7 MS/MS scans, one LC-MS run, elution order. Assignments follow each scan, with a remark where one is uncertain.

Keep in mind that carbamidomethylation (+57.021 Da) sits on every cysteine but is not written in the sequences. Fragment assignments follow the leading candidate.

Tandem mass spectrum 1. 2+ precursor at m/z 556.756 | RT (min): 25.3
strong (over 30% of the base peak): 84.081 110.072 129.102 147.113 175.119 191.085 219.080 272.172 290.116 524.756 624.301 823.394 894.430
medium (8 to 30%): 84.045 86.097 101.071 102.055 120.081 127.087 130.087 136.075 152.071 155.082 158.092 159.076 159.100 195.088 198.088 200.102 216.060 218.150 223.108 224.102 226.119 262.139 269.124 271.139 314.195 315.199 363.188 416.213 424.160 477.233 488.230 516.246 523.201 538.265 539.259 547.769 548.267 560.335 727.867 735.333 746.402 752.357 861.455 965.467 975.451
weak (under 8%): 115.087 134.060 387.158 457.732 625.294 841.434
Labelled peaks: a2+ 191.085, b2+ 219.080, y1-H2O+ 129.102, y8+ 894.430, y1+ 147.113, y7+ 823.394, b3+ 290.116, K-NH3 immonium 84.081, p-CH4SO++ 524.756, y5+ 624.301, y1-NH3+ 130.087, b3-CH4SO+ 226.119, y4+ 477.233, b2-CH4SO+ 155.082, y6+ 752.357, F immonium 120.081, y6-NH3+ 735.333, y9+ 965.467, Q immonium 101.071, y3+ 363.188, y2+ 262.139, int(AQ) 200.102, Q-NH3 immonium 84.045, int(AAQ) 271.139
Possible peptides:
* M(ox)AAAQFNTDK | near certain

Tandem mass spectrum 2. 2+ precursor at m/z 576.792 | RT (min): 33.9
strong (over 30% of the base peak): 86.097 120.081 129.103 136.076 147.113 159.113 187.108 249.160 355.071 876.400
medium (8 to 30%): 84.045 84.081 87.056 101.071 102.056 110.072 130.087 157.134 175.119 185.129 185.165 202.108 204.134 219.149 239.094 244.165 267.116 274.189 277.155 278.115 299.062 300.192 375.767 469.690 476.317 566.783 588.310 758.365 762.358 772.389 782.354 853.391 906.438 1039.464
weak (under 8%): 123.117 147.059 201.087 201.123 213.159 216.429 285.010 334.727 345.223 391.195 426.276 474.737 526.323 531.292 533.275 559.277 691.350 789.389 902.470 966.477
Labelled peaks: L/I immonium 86.097, y1-H2O+ 129.103, a2+ 159.113, b2+ 187.108, y1+ 147.113, K-NH3 immonium 84.081, y7+ 782.354, y8+ 853.391, y1-NH3+ 130.087, Q immonium 101.071, b3+ 300.192, Q-NH3 immonium 84.045, y2+ 204.134, y9-H2O++ 474.737, y9+ 966.477, y10++ 533.275, y8-CH4SO+ 789.389
Possible peptides:
* SVLATQM(ox)MAGK | toss-up
* SVLATQMM(ox)AGK | toss-up
The fragments leave the site open.

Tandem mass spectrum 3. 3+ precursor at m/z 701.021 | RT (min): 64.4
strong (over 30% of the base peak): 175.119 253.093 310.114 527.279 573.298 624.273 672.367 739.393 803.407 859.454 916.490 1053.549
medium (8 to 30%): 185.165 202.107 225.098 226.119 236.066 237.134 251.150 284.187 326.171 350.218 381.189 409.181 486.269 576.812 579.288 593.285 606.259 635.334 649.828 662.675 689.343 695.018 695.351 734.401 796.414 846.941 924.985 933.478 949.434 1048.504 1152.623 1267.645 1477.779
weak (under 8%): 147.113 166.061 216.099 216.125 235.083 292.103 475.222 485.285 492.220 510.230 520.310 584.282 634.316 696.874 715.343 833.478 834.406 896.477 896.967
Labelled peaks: b2+ 253.093, y7+ 803.407, y8+ 916.490, b3+ 310.114, y6+ 672.367, y5+ 573.298, y9+ 1053.549, y13++ 739.393, y1+ 175.119, y9++ 527.279, b6+ 624.273, b11++ 593.285, y17++ 924.985, b10+ 1048.504, b9+ 949.434, y15++ 846.941, b4+ 409.181, a2+ 225.098, y11+ 1267.645, y10++ 576.812, p-NH3+++ 695.351, y4+ 486.269, int(VH) 237.134, int(PID) 326.171, b12++ 649.828, a4+ 381.189, p-H2O+++ 695.018, y14++ 796.414, b6-H2O+ 606.259, y10+ 1152.623, y13+ 1477.779, y18+++ 662.675, int(VHL) 350.218, int(HL) 251.150, int(TN) 216.099, b3-H2O+ 292.103, b8+ 834.406, b5+ 510.230, b11-H2O++ 584.282, b5-H2O+ 492.220, b13++ 715.343, y16++ 896.477, b9++ 475.222, b2-H2O+ 235.083
Possible peptides:
* DHGVTNPIDVHLMVSPVDR | near certain

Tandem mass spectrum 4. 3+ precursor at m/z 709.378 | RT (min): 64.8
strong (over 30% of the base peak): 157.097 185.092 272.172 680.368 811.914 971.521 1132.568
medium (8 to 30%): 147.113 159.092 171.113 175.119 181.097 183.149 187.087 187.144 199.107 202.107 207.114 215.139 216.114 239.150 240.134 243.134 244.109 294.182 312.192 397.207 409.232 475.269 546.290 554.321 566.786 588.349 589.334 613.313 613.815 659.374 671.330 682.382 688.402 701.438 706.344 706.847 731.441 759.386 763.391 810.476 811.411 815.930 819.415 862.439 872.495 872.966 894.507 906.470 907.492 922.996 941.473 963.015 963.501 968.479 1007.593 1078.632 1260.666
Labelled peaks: y10+ 1132.568, a2+ 157.097, y17++ 971.521, b2+ 185.092, y18+++ 680.368, y5+ 589.334, y8+ 906.470, y1+ 175.119, int(PTL) 312.192, y14++ 815.930, y10++ 566.786, y6+ 688.402, int(PTLLE) 554.321, y16++ 922.996, int(PTL-H2O) 294.182, y11+ 1260.666, int(PTLLEQ) 682.382, y17-NH3++ 963.015, y13++ 759.386
Possible peptides:
* SPPTLLEQKPESMVAETLR | near certain

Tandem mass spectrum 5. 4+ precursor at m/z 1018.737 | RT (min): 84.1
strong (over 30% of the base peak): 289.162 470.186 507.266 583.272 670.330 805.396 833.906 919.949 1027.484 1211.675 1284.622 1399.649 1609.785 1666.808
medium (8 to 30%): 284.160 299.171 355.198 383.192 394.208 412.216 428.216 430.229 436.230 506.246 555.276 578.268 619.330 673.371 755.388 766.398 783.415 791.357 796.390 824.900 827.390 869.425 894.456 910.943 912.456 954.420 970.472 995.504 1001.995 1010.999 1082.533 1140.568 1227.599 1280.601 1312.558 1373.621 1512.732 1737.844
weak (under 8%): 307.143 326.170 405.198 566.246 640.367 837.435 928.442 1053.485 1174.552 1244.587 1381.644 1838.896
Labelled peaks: y11+ 1211.675, y29+++ 1082.533, b26+++ 954.420, y6+ 673.371, b4+ 428.216, b8+ 827.390, b3+ 299.171, y2+ 307.143
Possible peptides:
* LGQEVDNAM(ox)SAGADIVHFDVM(ox)DNHYVPNLTIGPLVCK | toss-up

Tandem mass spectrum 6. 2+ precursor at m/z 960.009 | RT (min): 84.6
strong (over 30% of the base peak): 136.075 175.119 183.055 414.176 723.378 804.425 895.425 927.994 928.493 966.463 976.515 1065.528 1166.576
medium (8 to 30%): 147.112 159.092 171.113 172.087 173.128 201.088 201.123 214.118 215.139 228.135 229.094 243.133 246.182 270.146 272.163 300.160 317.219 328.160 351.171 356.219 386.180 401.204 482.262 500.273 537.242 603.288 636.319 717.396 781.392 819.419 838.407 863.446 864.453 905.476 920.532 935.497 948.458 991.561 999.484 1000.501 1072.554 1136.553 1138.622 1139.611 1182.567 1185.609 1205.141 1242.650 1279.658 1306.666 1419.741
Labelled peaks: b16-H2O++ 804.425, b2+ 201.123, y1+ 147.112, a2+ 173.128, y10+ 1136.553, b4+ 401.204, y10-CH4SO+ 1072.554, y7+ 781.392, y12+ 1306.666, y7-CH4SO+ 717.396, b11+ 1138.622, b5+ 500.273, y9-CH4SO+ 935.497, y9+ 999.484, b10+ 991.561, b9+ 920.532, b3+ 272.163, y3+ 351.171, y13+ 1419.741, b5-H2O+ 482.262
Possible peptides:
* SIAEVLGIHAFPSVFGM(ox)K | near certain

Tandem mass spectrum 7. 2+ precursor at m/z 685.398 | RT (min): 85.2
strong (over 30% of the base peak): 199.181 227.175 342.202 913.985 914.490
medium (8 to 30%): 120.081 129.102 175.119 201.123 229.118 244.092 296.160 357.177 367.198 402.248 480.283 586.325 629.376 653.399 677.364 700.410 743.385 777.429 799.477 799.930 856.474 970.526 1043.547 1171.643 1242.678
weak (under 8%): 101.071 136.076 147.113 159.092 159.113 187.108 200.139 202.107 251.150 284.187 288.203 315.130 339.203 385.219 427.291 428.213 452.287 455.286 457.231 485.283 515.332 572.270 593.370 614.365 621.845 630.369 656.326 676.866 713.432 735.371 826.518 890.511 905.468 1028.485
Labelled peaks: b4+ 367.198, y1+ 175.119, b3+ 296.160, b5+ 480.283, y6+ 777.429, p-CH4SO++ 653.399, y7+ 890.511, y7-CH4SO+ 826.518, y6-CH4SO+ 713.432, a4+ 339.203, Q immonium 101.071, b6+ 593.370, y5-CH4SO+ 614.365, a5+ 452.287
Possible peptides:
* (pyro)-QIAALLVLDKM(ox)R | very likely
Another precursor seems to contribute: LLDIIDQAKEDVANINLR/3 at m/z 685.05, with b2+ 227.175, y2+ 288.203, b3+ 342.202, y3+ 402.248, b4+ 455.286, y4+ 515.332, y5+ 629.376, y6+ 700.410, y7+ 799.477, y9+ 1043.547, y10+ 1171.643, y11+ 1242.678

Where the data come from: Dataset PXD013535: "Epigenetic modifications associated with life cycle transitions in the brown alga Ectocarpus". Sample: Ectocarpus siliculosus. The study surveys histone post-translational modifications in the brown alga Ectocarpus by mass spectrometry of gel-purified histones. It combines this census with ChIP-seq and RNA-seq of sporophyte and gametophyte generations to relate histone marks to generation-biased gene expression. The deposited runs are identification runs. Sample conditions: strain: Ec32; material: histones from isolated nuclei; extract: acid-extracted histones, SDS-PAGE gel band, protease digest. Protein digestion was performed with trypsin. Peptides were fragmented with HCD and the spectra were recorded on Q Exactive HF-X.